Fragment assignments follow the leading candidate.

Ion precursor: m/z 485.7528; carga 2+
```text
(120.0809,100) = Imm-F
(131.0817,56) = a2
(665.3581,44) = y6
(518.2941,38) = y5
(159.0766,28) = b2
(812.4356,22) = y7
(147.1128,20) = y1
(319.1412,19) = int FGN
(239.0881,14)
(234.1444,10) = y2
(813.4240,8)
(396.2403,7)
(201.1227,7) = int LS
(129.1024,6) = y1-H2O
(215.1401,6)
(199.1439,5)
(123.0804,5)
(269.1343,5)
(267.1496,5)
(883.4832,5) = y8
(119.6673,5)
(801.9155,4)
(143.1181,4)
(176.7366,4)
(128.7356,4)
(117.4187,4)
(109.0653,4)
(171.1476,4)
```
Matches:
* SAFFGNLSK (secure, 99%)
Modified residues: none
Calculated mass: 969.4920 Da
Cleavages seen: 6 of 8
Protein: Hydrolase (CD630_14360, Q18BV8)
Location: 103-111
Organism: Clostridioides difficile

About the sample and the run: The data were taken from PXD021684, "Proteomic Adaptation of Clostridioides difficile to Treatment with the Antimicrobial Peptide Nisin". Origin (species): Clostridioides difficile 630. The digest was prepared with trypsin. Fragment ions were generated by HCD.